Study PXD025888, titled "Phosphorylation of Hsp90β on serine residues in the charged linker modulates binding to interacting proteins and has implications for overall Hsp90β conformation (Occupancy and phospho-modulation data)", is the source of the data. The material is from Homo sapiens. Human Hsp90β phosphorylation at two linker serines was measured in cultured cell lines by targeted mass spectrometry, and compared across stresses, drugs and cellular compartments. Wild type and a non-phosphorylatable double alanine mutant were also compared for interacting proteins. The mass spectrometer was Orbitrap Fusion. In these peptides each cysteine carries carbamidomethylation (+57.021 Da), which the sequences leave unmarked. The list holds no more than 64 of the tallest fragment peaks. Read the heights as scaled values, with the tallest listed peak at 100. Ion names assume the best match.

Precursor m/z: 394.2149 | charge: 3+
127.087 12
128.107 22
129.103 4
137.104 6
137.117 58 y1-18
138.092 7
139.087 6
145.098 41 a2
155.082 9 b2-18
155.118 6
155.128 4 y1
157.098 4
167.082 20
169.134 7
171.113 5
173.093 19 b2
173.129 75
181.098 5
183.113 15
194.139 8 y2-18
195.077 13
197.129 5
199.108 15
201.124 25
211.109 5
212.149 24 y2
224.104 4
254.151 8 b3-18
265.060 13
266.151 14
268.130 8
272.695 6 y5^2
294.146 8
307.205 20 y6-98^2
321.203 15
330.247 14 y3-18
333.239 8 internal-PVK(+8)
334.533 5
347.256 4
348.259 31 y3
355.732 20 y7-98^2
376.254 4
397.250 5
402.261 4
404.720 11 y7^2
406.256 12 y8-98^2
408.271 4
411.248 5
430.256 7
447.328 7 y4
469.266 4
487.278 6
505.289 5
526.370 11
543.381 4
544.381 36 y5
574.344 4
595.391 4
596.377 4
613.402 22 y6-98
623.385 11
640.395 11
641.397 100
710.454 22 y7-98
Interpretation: ATVTPS(ph)PVK(+8)GK(+8) - confident, 99%
Mods: phosphorylation on S6, a heavy SILAC label on K9 and a heavy SILAC label on K11 | Molecular formula: C36[13C]12H86N9[15N]4O18P | Precursor error: -0.6 ppm